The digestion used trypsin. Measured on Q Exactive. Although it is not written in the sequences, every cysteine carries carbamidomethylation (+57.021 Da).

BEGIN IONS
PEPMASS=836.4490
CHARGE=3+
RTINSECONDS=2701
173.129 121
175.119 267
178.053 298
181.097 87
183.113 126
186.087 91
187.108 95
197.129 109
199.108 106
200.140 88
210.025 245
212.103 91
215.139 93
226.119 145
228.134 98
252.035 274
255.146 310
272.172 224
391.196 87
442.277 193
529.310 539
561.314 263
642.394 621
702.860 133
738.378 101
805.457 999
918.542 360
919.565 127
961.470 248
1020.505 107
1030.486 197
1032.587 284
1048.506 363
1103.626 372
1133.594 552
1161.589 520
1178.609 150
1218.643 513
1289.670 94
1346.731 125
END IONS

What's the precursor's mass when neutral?
Evaluating 3 × (m/z − 1.00728) gives 2506.325 Da.

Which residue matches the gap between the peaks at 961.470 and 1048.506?
Observed 87.036, residue mass 87.032, matched to serine (S).

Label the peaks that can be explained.
175.119 y(1) | 272.172 y(2) | 442.277 y(4) | 529.310 y(5) | 642.394 y(6) | 805.457 y(7) | 918.542 y(8) | 1032.587 y(9) | 1103.626 y(10) | 1218.643 y(11) | 1346.731 y(12) | 187.108 b(2) | 561.314 b(5) | 961.470 b(9) | 1048.506 b(10) | 1161.589 b(11) | 702.860 b(13)^2 | 738.378 b(14)^2 | 255.146 y(2)-NH3 | 1030.486 b(10)-H2O | 1020.505 a(10) | 1133.594 a(11) | 186.087 int AN | 200.140 int NL-CO | 228.134 int NL | 391.196 int NLY

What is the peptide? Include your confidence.
VSFARPSSESIKDANLYISGLPR (confidence 99%)

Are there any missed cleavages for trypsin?
The count is 1, after K12.